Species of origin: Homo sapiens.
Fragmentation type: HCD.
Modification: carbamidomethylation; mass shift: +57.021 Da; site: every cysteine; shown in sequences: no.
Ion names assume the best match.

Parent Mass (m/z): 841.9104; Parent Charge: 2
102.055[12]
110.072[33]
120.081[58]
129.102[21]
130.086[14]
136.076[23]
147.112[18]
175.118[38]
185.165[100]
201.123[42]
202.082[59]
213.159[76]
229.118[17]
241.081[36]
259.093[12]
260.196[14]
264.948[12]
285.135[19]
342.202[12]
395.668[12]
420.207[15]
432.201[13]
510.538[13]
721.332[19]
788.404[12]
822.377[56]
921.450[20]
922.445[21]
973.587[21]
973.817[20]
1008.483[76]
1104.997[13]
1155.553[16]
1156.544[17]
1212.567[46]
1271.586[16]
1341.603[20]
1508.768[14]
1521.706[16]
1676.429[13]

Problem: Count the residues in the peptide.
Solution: Length: 16 residues.

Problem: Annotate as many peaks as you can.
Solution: 147.112: y1, 420.207: y4, 721.332: y7, 822.377: y8, 921.450: y9, 1008.483: y10, 1155.553: y11, 1212.567: y12, 1341.603: y13, 213.159: b2, 342.202: b3, 129.102: y1-18, 130.086: y1-17, 185.165: a2, 201.123: internal VT, 229.118: internal VE, 241.081: internal EE-18, 259.093: internal EE, 102.055: Imm-E, 120.081: Imm-F

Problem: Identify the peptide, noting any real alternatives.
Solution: LVEEGFSVTSVDASDK - very strong